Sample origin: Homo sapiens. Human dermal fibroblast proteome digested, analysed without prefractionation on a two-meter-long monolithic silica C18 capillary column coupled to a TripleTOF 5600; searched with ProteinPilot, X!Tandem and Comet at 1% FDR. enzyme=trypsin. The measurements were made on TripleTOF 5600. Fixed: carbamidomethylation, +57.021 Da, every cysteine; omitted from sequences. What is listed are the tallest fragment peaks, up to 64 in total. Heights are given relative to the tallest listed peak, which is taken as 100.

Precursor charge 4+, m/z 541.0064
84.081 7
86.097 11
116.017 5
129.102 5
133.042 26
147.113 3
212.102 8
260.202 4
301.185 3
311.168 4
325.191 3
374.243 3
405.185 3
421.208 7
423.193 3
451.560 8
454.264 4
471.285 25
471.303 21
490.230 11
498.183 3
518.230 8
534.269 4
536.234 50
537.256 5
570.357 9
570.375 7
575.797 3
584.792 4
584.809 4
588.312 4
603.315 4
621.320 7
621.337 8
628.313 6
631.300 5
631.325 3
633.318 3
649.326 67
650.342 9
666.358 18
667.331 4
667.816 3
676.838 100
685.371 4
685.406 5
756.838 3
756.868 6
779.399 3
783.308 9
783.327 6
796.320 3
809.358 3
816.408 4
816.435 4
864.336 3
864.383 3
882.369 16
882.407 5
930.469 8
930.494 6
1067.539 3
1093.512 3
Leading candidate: KYEDICPSTHNMDVPNIK, secure
Calculated monoisotopic mass: 2159.9980 Da
Precursor mass error: -0.7 ppm
Matched intensity: 67%
Measured neutral mass: 2159.996 Da
Residues the ladder does not order: K1-E3, M12-D13
Annotation:
ion	m/z
y1 +K	147.113
y2 +I	260.202
y3 +N	374.243
y4 +P	471.285
y5 +V	570.357
y7 +MD	816.435
y8 +N	930.469
y9 +H	1067.539
y9^2	534.269
y10^2 +T	584.792
y11^2 +S	628.313
y12^2 +P	676.838
y12^3	451.560
y13^2 +C	756.838
b3 +KYE	421.208
b4 +D	536.234
b5 +I	649.326
b6 +C	809.358
b6^2	405.185
b13^2	796.320
y1-H2O	129.102
y4-NH3	454.264
y10-H2O^2	575.797
b4-H2O	518.230
b5-H2O	631.300
a5	621.320
internal PN	212.102
K-NH3 immonium	84.081
L/I immonium	86.097
C(cam) immonium	133.042